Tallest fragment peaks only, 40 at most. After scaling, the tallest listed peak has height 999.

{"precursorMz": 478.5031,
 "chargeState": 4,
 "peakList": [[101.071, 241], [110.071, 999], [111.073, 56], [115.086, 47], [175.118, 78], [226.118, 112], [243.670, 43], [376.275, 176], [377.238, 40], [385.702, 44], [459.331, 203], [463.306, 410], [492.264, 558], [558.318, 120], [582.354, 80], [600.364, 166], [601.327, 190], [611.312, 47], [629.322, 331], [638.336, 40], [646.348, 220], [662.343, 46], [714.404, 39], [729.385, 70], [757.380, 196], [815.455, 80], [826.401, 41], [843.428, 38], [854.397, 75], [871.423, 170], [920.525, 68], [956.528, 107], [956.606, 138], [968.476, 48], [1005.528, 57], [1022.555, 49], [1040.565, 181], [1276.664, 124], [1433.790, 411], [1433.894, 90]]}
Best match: [+229.1629]-FDHQNPQTNHSK[+229.1629], probability 0.99
Modifications: a TMT 6/10/11-plex tag on the N-terminus and a TMT 6/10/11-plex tag on K12
Chemical formula: C77[13C]8H129N23[15N]2O25
Calculated monoisotopic mass: 1909.9801 Da
Intensity explained: 70%
Protein: Deleted in lung and esophageal cancer protein 1 Ig-like domain-containing protein (NEMVEDRAFT_v1g240209, A7RRN0)
Neutral mass: 1909.983 Da
Order taken from the database: none
Annotated peaks: y1 +K[+229.1629] at 376.28, y2 +S at 463.31, y3 +H at 600.36, y4 +N at 714.40, y5 +T at 815.46, y7 +PQ at 1040.57, b1 +[+229.1629]-F at 377.24, b2 +D at 492.26, b3 +H at 629.32, b4 +Q at 757.38, b5 +N at 871.42, b6 +P at 968.48, y3-H2O at 582.35, y7-H2O at 1022.56, b3-H2O at 611.31, b5-NH3 at 854.40, a3 at 601.33, a4 at 729.39, a5 at 843.43, int. PQ at 226.12, imm(Q) at 101.07, imm(H) at 110.07, imm(H) isotope at 111.07

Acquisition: The biological source of the sample is Nematostella vectensis. Recorded for this sample: material: decellularized mesoglea (extracellular matrix). The protein sample was treated with trypsin for digestion. The instrument in this experiment was Q Exactive.